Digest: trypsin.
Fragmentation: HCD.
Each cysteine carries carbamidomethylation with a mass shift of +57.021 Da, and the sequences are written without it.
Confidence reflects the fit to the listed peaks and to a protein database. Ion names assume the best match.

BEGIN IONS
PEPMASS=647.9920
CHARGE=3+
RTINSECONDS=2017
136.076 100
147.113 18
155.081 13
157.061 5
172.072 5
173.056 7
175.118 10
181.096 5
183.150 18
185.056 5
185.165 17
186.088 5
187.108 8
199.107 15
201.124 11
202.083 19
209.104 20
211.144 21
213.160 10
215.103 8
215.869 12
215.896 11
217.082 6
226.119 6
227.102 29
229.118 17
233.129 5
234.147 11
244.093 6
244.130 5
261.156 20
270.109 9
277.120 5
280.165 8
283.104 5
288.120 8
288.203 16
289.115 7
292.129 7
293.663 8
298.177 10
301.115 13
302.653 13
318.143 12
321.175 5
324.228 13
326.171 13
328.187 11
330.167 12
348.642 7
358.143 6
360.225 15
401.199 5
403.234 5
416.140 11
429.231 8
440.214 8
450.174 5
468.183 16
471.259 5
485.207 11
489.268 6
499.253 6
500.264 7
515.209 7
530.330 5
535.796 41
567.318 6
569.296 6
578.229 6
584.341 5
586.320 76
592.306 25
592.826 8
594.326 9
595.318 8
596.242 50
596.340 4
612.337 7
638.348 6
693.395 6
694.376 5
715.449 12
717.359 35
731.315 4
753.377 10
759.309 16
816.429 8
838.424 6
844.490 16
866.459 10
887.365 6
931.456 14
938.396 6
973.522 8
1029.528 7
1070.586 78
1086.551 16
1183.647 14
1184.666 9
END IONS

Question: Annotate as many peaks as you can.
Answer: 147.113 (y1 +K), 261.156 (y2 +N), 360.225 (y3 +V), 489.268 (y4 +E), 586.320 (y5 +P), 293.663 (y5++), 717.359 (y6 +M), 816.429 (y7 +V), 931.456 (y8 +D), 202.083 (b2 +SN), 289.115 (b3 +S), 499.253 (b5 +PI), 612.337 (b6 +L), 244.130 (y2-NH3), 471.259 (y4-H2O), 569.296 (y5-NH3), 185.056 (b2-NH3), 594.326 (b6-H2O), 693.395 (b7-H2O), 694.376 (b7-NH3), 584.341 (a6), 280.165 (internal SPI-H2O), 298.177 (internal SPI), 301.115 (internal DGQ), 324.228 (internal PIL), 326.171 (internal PEV), 328.187 (internal LVD), 358.143 (internal MPE), 416.140 (internal DGQD), 440.214 (internal PEVN)

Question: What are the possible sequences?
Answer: SNSPILVDGQDVMPEVNK (0.99)

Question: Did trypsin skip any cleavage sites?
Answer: No.

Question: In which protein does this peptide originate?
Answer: Glucose-6-phosphate isomerase (PGI, A7LKP5), residues 99 to 116.